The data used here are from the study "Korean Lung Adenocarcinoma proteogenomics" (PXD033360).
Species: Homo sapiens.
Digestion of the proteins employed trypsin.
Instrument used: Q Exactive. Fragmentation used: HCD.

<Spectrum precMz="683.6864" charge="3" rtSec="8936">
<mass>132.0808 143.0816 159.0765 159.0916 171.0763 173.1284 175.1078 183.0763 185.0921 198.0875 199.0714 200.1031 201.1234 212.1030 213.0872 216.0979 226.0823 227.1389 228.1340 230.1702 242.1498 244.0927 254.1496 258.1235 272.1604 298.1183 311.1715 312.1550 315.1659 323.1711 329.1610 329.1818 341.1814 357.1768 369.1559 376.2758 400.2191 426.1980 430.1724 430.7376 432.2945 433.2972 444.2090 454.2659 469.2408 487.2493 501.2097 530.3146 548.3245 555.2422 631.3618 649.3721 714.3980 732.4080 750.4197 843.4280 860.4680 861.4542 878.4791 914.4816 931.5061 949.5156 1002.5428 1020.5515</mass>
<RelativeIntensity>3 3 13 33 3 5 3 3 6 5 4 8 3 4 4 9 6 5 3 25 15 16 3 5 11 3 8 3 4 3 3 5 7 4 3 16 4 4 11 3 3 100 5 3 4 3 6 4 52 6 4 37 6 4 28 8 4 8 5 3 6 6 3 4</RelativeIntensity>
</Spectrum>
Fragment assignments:
- y1, 376.28
- y2, 433.30
- y3, 548.32
- y4, 649.37
- y5, 750.42
- y6, 878.48
- y7, 949.52
- y8, 1020.55
- b2, 159.08
- b3, 272.16
- b4, 400.22
- b5, 487.25
- b8, 843.43
- y3-H2O, 530.31
- y4-H2O, 631.36
- y5-H2O, 732.41
- y6-H2O, 860.47
- y6-NH3, 861.45
- y6-H2O++, 430.74
- y7-H2O, 931.51
- y8-H2O, 1002.54
- b3-H2O, 254.15
- b5-H2O, 469.24
- int(AA), 143.08
- int(SI-CO), 173.13
- int(QS-H2O), 198.09
- int(AQ), 200.10
- int(SI), 201.12
- int(QS), 216.10
- int(NE-H2O), 226.08
- int(IN), 228.13
- int(LQ), 242.15
- int(NE), 244.09
- int(WA), 258.12
- int(LQS-H2O), 311.17
- int(SIN), 315.17
- int(WAA), 329.16
- int(LQS), 329.18
- int(INE), 357.18
- int(NEW), 430.17
- int(SINE), 444.21
- int(NEWA), 501.21
- imm(W), 159.09
- tag ion, 230.17
Proposed sequence: SALQSINEWAAQTTDGK[+229.1629] (0.99)
PTMs: a TMT 6/10/11-plex tag on K17
Molecular formula: C85[13C]4H142N23[15N]O31
Precursor error: -0.2 ppm
Intensity explained: 86%
Source protein: Serpin H1 (SERPINH1, P50454)
Protein positions: 168-184
Organism: Homo sapiens
Precursor neutral mass: 2048.037 Da